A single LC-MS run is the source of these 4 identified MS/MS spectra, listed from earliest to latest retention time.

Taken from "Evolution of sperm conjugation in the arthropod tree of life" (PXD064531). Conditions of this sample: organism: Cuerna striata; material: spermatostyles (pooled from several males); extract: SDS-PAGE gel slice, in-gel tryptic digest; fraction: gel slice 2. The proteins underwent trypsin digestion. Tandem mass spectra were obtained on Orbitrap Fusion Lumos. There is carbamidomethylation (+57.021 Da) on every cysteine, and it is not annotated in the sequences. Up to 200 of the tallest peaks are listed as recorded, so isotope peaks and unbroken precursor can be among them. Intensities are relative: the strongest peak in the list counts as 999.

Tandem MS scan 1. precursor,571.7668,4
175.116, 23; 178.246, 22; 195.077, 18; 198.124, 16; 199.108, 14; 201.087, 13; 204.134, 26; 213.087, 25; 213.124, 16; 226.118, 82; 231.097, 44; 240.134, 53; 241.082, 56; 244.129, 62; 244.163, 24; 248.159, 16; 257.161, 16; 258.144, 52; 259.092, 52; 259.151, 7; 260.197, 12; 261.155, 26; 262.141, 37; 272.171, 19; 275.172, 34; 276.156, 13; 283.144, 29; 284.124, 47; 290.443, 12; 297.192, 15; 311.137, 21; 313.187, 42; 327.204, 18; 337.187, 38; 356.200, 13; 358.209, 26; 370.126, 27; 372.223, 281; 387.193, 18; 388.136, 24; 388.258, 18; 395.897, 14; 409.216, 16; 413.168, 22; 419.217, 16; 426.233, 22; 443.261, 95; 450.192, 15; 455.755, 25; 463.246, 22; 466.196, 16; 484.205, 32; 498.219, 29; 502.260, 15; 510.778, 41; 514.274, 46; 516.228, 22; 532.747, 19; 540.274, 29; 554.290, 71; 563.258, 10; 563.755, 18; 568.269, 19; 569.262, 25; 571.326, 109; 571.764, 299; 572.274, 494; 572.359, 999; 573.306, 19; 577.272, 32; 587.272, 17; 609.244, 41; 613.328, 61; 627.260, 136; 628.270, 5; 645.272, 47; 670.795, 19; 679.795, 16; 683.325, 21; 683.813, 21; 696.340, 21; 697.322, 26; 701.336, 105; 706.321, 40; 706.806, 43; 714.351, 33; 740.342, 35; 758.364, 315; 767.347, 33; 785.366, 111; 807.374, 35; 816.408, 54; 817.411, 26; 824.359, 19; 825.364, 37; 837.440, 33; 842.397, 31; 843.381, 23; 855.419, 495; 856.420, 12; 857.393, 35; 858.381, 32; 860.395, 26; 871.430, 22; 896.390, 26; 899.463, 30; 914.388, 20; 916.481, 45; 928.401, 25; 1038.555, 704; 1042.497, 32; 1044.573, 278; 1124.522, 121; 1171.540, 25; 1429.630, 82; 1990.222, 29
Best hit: EEEKEPTKEGEAPEEEAPQK
Probability: 0.90
Molecular formula: C95H150N24O41
Monoisotopic mass: 2283.0390 Da
Fragment matches: 275.17 [y2+], 372.22 [y3+], 443.26 [y4+], 701.34 [y6+], 259.09 [b2+], 388.14 [b3+], 516.23 [b4+], 645.27 [b5+], 843.38 [b7+], 257.16 [y2-H2O+], 258.14 [y2-NH3+], 426.23 [y4-NH3+], 554.29 [y5-H2O+], 241.08 [b2-H2O+], 370.13 [b3-H2O+], 498.22 [b4-H2O+], 627.26 [b5-H2O+], 825.36 [b7-H2O+], 670.80 [b12-NH3++], 231.10 [a2+], 571.76 [p++++], 327.20 [internal-PTK], 259.15 [y2-NH3+ isotope]

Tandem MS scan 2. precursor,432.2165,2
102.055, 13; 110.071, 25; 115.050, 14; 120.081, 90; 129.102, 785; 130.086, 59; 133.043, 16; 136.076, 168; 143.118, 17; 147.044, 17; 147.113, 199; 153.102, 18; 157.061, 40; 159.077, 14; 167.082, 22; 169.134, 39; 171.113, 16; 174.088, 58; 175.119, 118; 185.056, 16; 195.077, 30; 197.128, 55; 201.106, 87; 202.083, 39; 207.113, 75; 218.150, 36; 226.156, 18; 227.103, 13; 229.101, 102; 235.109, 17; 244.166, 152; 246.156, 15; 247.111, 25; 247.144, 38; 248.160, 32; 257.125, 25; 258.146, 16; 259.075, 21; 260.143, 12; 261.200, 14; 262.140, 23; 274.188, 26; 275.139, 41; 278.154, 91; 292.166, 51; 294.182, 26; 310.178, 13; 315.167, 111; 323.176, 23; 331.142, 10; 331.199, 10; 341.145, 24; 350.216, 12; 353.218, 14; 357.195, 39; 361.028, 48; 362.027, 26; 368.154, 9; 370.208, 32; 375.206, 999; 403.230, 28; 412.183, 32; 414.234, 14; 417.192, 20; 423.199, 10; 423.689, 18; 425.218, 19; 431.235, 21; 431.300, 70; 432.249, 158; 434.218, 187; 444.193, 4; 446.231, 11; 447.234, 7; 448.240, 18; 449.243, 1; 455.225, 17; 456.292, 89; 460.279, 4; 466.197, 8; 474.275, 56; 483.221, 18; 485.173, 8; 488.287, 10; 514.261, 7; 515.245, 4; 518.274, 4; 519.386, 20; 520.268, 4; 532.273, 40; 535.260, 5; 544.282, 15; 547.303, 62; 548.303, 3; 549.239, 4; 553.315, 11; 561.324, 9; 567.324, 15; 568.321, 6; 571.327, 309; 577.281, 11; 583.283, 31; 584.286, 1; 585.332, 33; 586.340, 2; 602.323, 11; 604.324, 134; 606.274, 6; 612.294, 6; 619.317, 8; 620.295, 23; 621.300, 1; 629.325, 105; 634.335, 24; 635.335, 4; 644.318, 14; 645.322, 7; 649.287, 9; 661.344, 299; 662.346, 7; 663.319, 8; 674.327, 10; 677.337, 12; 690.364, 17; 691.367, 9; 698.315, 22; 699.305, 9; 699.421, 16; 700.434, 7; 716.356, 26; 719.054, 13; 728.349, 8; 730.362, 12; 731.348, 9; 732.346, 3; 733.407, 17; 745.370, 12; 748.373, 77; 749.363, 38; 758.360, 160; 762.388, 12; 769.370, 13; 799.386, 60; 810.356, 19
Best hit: FSPENAAK
Probability: 0.90
Molecular formula: C38H58N10O13
Monoisotopic mass: 862.4185 Da
Fragment matches: 147.11 [y1+], 218.15 [y2+], 403.23 [y4+], 532.27 [y5+], 629.33 [y6+], 315.17 [y6++], 716.36 [y7+], 235.11 [b2+], 129.10 [y1-H2O+], 130.09 [y1-NH3+], 514.26 [y5-H2O+], 515.25 [y5-NH3+], 612.29 [y6-NH3+], 699.31 [b7-H2O+], 207.11 [a2+], 102.06 [imm E], 120.08 [imm F]

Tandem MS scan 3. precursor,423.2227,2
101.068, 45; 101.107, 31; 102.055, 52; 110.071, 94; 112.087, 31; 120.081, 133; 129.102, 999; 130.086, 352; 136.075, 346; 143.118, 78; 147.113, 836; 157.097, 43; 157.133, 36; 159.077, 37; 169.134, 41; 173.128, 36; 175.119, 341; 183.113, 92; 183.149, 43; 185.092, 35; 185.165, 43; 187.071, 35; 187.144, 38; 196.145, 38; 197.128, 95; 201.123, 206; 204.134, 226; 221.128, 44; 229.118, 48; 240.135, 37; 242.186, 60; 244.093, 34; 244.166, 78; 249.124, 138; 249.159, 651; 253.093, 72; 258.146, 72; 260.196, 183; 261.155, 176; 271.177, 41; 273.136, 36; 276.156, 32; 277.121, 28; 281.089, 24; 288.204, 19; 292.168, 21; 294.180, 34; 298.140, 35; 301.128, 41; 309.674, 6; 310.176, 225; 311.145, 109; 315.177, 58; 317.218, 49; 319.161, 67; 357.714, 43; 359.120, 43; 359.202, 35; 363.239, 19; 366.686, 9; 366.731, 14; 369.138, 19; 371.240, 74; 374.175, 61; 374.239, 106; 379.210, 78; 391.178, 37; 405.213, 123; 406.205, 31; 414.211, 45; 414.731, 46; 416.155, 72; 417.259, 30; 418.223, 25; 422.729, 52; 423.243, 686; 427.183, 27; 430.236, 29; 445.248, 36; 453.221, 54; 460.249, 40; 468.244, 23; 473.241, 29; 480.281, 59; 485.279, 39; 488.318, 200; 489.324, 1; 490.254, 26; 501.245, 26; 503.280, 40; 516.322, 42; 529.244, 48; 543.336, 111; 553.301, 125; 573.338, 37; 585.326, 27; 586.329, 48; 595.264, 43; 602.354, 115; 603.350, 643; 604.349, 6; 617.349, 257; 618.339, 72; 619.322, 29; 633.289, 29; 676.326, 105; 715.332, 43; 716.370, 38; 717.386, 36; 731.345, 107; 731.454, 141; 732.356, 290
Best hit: LDNELGGK
Probability: 0.99
Molecular formula: C35H60N10O14
Monoisotopic mass: 844.4290 Da
Fragment matches: 147.11 [y1+], 204.13 [y2+], 261.16 [y3+], 374.24 [y4+], 503.28 [y5+], 732.36 [y7+], 229.12 [b2+], 129.10 [y1-H2O+], 130.09 [y1-NH3+], 715.33 [y7-NH3+], 201.12 [a2+], 414.21 [p-H2O++], 359.12 [internal-DNE], 101.11 [imm K], 102.06 [imm E]

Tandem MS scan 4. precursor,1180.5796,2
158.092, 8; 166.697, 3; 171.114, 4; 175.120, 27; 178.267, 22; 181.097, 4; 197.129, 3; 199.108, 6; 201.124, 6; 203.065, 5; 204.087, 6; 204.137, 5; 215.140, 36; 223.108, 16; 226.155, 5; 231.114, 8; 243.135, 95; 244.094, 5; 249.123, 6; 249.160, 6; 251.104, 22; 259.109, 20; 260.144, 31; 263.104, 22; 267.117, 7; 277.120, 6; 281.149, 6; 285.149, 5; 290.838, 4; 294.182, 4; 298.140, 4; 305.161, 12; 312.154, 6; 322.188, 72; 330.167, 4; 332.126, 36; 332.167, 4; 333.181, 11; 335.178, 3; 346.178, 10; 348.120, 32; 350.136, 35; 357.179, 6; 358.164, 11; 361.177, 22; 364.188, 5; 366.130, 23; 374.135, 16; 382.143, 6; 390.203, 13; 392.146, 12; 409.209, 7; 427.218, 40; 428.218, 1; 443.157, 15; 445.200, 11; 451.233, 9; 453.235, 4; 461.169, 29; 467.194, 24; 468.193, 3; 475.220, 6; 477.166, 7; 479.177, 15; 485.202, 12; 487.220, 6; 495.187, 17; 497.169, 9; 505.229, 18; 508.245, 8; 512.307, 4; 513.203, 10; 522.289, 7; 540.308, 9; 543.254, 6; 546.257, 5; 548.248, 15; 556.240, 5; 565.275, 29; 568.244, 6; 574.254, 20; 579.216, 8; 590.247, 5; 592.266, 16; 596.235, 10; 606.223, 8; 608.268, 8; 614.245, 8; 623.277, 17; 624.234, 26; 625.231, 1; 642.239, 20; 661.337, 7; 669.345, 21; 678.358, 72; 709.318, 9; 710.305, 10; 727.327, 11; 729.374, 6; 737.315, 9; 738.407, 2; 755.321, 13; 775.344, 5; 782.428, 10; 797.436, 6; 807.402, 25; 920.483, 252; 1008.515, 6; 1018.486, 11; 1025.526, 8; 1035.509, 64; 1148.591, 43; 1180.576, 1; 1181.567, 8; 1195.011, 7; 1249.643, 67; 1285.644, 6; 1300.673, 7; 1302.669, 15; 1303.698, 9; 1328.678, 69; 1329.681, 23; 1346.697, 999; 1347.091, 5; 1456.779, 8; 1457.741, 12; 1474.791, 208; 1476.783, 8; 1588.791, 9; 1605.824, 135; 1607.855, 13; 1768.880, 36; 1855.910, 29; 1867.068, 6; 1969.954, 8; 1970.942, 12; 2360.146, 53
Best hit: IEFDSYMKPTLDLELNEFR
Probability: 0.99
Molecular formula: C107H162N24O34S
Monoisotopic mass: 2359.1406 Da
Fragment matches: 175.12 [y1+], 322.19 [y2+], 451.23 [y3+], 565.28 [y4+], 678.36 [y5+], 807.40 [y6+], 920.48 [y7+], 1035.51 [y8+], 1148.59 [y9+], 1249.64 [y10+], 1346.70 [y11+], 1474.79 [y12+], 1605.82 [y13+], 1768.88 [y14+], 1855.91 [y15+], 1970.94 [y16+], 243.14 [b2+], 390.20 [b3+], 505.23 [b4+], 592.27 [b5+], 755.32 [b6+], 158.09 [y1-NH3+], 305.16 [y2-NH3+], 548.25 [y4-NH3+], 661.34 [y5-NH3+], 1018.49 [y8-NH3+], 1328.68 [y11-H2O+], 1456.78 [y12-H2O+], 1457.74 [y12-NH3+], 729.37 [y12-NH3++], 1588.79 [y13-NH3+], 487.22 [b4-H2O+], 574.25 [b5-H2O+], 737.32 [b6-H2O+], 215.14 [a2+], 727.33 [a6+], 1180.58 [p++], 2360.15 [p+], 171.11 [internal-PT-CO], 181.10 [internal-PT-H2O], 199.11 [internal-PT], 203.07 [internal-DS], 223.11 [internal-SY-CO], 226.16 [internal-KP], 244.09 [internal-NE], 249.12 [internal-EF-CO], 251.10 [internal-SY], 259.11 [internal-EF-H2O], 260.14 [internal-MK], 263.10 [internal-FD], 277.12 [internal-EF], 312.15 [internal-TLD-H2O], 330.17 [internal-TLD], 332.13 [internal-FDS-H2O], 348.12 [internal-DSY-H2O], 350.14 [internal-FDS], 357.18 [internal-ELN], 358.16 [internal-DLE], 366.13 [internal-DSY], 374.14 [internal-EFD-H2O], 382.14 [internal-SYM], 392.15 [internal-EFD], 427.22 [internal-PTLD], 479.18 [internal-EFDS], 497.17 [internal-DSYM], 669.35 [internal-PTLDLE], 428.22 [internal-PTLD isotope], 1329.68 [y11-H2O+ isotope]